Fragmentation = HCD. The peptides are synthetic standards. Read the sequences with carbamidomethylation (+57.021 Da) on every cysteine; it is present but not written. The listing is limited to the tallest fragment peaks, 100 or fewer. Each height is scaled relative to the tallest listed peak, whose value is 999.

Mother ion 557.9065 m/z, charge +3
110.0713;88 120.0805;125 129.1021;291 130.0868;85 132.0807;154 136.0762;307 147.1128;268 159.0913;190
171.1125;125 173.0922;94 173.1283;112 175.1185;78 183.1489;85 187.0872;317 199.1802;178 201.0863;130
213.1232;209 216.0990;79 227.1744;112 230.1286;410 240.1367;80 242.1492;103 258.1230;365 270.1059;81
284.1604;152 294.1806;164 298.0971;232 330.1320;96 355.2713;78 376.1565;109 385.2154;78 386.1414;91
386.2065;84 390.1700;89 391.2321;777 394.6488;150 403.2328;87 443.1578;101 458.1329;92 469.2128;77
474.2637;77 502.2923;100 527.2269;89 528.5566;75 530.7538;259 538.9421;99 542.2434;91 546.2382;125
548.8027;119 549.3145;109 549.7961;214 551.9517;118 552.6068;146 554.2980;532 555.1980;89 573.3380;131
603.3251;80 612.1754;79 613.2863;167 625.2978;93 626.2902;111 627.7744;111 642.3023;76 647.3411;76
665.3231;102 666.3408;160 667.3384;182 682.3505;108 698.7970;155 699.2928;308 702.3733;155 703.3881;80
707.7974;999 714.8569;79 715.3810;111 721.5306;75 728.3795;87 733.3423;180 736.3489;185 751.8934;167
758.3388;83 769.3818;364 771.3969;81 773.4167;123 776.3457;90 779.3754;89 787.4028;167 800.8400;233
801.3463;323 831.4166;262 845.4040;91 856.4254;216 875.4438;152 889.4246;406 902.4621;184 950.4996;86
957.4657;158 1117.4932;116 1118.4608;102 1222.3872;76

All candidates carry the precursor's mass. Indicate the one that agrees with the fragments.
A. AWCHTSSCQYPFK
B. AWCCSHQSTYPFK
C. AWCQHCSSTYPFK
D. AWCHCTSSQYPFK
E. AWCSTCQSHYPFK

D, peptide AWCHCTSSQYPFK.

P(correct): 0.99
Fragment annotation: 110.0713 -> Imm-H | 120.0805 -> Imm-F | 129.1021 -> y1-H2O+ | 130.0868 -> y1-NH3+ | 136.0762 -> Imm-Y | 147.1128 -> y1+ | 159.0913 -> Imm-W | 230.1286 -> a2+ | 258.1230 -> b2+ | 294.1806 -> y2+ | 391.2321 -> y3+ | 443.1578 -> b7-H2O++ | 554.2980 -> y4+ | 627.7744 -> y10++ | 665.3231 -> y5-NH3+ | 682.3505 -> y5+ | 698.7970 -> y11-H2O++ | 699.2928 -> y11-NH3++ | 707.7974 -> y11++ | 769.3818 -> y6+ | 800.8400 -> y12++ | 801.3463 -> y12++ isotope | 856.4254 -> y7+ | 957.4657 -> y8+ | 1117.4932 -> y9+